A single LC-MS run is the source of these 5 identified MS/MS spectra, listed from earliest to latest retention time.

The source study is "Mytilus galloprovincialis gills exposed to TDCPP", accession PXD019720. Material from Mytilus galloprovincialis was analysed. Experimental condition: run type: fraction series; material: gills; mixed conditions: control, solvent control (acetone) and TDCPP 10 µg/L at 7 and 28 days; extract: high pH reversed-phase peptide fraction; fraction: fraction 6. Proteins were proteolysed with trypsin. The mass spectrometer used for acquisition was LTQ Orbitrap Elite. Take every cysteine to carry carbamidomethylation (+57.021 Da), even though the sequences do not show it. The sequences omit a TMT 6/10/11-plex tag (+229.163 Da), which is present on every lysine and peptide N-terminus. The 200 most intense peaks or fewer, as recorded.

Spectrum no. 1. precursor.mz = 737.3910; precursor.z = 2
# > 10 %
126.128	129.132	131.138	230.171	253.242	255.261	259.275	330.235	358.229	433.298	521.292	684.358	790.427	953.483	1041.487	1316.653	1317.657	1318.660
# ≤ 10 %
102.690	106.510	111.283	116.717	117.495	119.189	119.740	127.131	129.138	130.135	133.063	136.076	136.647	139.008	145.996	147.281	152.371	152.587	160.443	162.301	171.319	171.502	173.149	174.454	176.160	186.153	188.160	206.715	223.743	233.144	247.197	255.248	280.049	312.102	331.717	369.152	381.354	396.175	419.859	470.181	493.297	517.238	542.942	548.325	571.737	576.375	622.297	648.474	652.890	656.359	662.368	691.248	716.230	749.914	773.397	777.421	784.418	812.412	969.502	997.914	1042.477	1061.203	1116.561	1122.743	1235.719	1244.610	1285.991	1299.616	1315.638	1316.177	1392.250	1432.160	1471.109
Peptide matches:
1. QYYQNDGK, 0.99
Modifications: only the fixed ones
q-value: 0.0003
Ion assignments: 126.128 reporter | 127.131 reporter | 129.132 reporter | 129.138 reporter | 130.135 reporter | 131.138 reporter | 136.076 imm(Y) | 230.171 intact tag | 330.235 a1 | 358.229 b1 | 433.298 y2 | 493.297 a2 | 521.292 b2 | 548.325 y3 | 656.359 a3 | 662.368 y4 | 684.358 b3 | 773.397 y5-NH3 | 784.418 a4 | 790.427 y5 | 812.412 b4 | 953.483 y6 | 1041.487 b6 | 1116.561 y7

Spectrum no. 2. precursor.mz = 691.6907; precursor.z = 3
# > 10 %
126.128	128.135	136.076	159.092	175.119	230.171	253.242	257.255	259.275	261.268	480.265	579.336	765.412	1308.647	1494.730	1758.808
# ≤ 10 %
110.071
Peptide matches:
1. YSVWCSTEQGNKR, 0.90
Modifications: only the fixed ones
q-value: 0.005
Ion assignments: 126.128 reporter | 128.135 reporter | 136.076 imm(Y) | 159.092 imm(W) | 175.119 y1 | 230.171 intact tag | 480.265 b2 | 579.336 b3 | 765.412 b4 | 1308.647 y9 | 1494.730 y10

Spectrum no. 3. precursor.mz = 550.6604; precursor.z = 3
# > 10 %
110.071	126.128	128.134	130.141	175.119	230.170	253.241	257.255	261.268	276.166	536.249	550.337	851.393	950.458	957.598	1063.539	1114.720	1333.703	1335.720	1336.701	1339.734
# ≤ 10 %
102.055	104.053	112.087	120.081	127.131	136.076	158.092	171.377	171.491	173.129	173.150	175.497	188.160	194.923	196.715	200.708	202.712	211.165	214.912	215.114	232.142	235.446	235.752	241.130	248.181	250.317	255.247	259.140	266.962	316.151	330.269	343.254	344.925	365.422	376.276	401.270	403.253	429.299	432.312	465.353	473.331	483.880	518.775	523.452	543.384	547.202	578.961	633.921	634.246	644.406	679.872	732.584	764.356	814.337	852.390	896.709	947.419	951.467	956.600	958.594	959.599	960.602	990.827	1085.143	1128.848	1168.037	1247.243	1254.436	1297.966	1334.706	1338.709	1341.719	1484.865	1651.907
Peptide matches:
1. KLVSLDMETR, 0.99
Modifications: only the fixed ones
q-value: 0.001
Ion assignments: 102.055 imm(E) | 104.053 imm(M) | 112.087 imm(R-NH3) | 126.128 reporter | 127.131 reporter | 128.134 reporter | 130.141 reporter | 158.092 y1-NH3 | 175.119 y1 | 230.170 intact tag | 259.140 y2-NH3 | 276.166 y2 | 316.151 internal-SLD | 536.249 y4 | 634.246 y5-NH3 | 764.356 y6 | 851.393 y7 | 852.390 y7 M+1 | 950.458 y8 | 951.467 y8 M+1 | 1063.539 y9 | 1114.720 b6

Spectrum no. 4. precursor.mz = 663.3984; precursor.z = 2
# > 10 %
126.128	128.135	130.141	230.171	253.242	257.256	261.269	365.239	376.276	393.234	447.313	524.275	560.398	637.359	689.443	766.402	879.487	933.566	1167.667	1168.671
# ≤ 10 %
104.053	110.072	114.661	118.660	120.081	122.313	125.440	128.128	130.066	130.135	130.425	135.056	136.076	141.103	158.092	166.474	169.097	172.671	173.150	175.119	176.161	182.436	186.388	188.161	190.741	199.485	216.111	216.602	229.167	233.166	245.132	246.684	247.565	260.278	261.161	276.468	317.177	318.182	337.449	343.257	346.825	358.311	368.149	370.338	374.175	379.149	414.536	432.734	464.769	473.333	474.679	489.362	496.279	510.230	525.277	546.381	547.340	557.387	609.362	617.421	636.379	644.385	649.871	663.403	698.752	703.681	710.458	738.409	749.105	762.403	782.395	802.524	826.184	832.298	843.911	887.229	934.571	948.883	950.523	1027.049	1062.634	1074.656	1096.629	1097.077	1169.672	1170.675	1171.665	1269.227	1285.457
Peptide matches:
1. YMIEIAK, 0.99
Modifications: only the fixed ones
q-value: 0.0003
Ion assignments: 104.053 imm(M) | 126.128 reporter | 128.128 reporter | 128.135 reporter | 130.135 reporter | 130.141 reporter | 136.076 imm(Y) | 230.171 intact tag | 365.239 a1 | 374.175 internal-MIE | 376.276 y1 | 393.234 b1 | 447.313 y2 | 496.279 a2 | 524.275 b2 | 525.277 b2 M+1 | 560.398 y3 | 609.362 a3 | 637.359 b3 | 663.403 precursor(2+) | 689.443 y4 | 738.409 a4 | 766.402 b4 | 802.524 y5 | 879.487 b5 | 933.566 y6 | 934.571 y6 M+1 | 950.523 b6

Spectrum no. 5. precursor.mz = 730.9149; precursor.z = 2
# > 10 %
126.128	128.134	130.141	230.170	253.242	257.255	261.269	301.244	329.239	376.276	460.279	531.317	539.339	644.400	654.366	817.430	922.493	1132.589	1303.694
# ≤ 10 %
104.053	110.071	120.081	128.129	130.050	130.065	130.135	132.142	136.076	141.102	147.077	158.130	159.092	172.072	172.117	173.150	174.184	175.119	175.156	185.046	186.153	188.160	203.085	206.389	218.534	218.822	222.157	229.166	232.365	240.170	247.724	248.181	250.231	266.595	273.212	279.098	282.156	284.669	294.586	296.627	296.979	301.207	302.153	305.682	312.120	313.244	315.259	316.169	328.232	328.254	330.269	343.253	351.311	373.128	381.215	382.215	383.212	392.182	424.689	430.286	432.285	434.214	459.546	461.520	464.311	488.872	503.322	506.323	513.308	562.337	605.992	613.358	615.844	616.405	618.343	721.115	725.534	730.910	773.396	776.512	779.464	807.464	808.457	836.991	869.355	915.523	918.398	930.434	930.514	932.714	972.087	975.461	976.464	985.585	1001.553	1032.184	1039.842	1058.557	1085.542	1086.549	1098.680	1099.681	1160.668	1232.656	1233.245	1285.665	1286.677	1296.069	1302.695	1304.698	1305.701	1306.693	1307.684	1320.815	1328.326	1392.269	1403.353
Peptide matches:
1. VMAIYDYK, 0.99
Modifications: only the fixed ones
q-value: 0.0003
Ion assignments: 104.053 imm(M) | 126.128 reporter | 128.129 reporter | 128.134 reporter | 130.135 reporter | 130.141 reporter | 136.076 imm(Y) | 230.170 intact tag | 301.244 a1 | 316.169 internal-MAI | 329.239 b1 | 376.276 y1 | 392.182 internal-IYD | 432.285 a2 | 460.279 b2 | 503.322 a3 | 513.308 b3-H2O | 531.317 b3 | 539.339 y2 | 616.405 a4 | 644.400 b4 | 654.366 y3 | 730.910 precursor(2+) | 779.464 a5 | 807.464 b5 | 817.430 y4 | 922.493 b6 | 930.514 y5 | 1001.553 y6 | 1132.589 y7